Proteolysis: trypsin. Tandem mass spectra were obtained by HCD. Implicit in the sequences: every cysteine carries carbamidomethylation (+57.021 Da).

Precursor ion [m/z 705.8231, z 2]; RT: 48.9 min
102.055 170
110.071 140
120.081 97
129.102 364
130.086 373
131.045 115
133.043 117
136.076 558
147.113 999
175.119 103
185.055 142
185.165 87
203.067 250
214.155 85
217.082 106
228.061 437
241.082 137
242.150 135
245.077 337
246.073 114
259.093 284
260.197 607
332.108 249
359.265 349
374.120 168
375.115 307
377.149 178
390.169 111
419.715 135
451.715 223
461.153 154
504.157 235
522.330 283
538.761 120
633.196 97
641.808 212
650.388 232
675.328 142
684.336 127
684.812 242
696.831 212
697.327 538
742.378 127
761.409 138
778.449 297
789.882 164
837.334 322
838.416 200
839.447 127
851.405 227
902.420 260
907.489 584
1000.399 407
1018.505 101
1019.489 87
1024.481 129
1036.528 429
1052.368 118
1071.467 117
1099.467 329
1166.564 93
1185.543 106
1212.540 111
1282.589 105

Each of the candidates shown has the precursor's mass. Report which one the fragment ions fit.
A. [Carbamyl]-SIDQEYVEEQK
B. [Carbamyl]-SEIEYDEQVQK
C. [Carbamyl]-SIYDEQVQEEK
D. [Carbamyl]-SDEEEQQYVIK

D, peptide [Carbamyl]-SDEEEQQYVIK.

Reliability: secure
Identified fragments:
- y1, 147.113
- y2, 260.197
- y3, 359.265
- y4, 522.330
- y5, 650.388
- y6, 778.449
- y7, 907.489
- y8, 1036.528
- b1, 131.045
- b2, 246.073
- b3, 375.115
- b4, 504.157
- b5, 633.196
- y1-18, 129.102
- y1-17, 130.086
- b2-18, 228.061
- DE-28 internal, 217.082
- EE-18 internal, 241.082
- DE internal, 245.077
- EE internal, 259.093
- DEE internal, 374.120
- imm. E, 102.055
- imm. Y, 136.076